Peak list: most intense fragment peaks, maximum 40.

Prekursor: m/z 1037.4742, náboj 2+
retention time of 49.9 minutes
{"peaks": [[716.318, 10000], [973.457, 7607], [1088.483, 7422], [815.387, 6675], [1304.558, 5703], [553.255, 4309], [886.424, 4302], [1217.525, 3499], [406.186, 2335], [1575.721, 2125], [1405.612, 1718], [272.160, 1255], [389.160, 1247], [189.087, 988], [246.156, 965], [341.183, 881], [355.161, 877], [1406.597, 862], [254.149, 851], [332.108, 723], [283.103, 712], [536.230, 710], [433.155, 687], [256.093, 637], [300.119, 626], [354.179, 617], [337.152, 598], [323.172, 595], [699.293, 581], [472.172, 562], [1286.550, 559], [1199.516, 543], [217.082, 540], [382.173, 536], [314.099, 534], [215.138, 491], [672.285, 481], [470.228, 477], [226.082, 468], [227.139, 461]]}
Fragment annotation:
internal-TS 189.087
internal-LT 215.138
internal-SE 217.082
y2 246.156
internal-SED-H2O 314.099
internal-SED 332.108
y3-NH3 389.160
y3 406.186
internal-TSED 433.155
y4-NH3 536.230
y4 553.255
y5-NH3 699.293
y5 716.318
y6 815.387
y7 886.424
y8 973.457
y9 1088.483
y10-H2O 1199.516
y10 1217.525
y11-H2O 1286.550
y11 1304.558
y12 1405.612
Peptide call: MHLSSLTSEDSAVYFC(cam)AR
Estimated confidence: confident
PTMs: carbamidomethylation on C16 | Precursor error: +2.1 ppm | Explained intensity: 82% | Bonds covered: 11 of 17 | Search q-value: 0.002

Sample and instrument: Proteolytic enzyme: trypsin. The spectra come from Q Exactive, and fragmentation was by HCD.